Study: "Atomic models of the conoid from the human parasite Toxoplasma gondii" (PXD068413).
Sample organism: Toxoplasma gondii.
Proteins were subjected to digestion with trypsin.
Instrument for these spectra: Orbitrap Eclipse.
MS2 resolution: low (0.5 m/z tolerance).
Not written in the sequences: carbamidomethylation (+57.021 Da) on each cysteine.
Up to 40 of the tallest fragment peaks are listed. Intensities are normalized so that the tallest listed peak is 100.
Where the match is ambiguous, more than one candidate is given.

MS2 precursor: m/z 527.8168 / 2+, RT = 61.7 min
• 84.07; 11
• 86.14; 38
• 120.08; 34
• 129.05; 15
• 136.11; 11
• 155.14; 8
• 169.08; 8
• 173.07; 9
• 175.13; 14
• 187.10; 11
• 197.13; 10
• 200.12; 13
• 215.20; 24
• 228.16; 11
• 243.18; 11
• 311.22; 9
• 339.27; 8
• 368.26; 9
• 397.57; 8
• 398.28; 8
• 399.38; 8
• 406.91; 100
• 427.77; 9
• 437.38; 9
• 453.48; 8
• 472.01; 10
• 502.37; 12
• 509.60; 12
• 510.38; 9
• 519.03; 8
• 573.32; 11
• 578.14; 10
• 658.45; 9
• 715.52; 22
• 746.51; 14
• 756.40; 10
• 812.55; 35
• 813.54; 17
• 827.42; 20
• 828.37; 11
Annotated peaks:
175.13: y1
502.37: y4
658.45: y6
715.52: y7
812.55: y8
406.91: y8^2
243.18: b2
397.57: y8-H2O^2
215.20: a2
519.03: precursor-H2O^2
86.14: imm. L/I
813.54: y8 M+1
Interpretation: EIPGGVLTLR
Posterior probability: 0.99
Next best: none found
Formula: C47H83N13O14 | Monoisotopic mass: 1053.6182 Da | Backbone bonds with an ion: 5 of 9 | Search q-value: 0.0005 | Neutral mass: 1053.619 Da | Residues the ladder does not order: E1-I2, G5-V6, L7-L9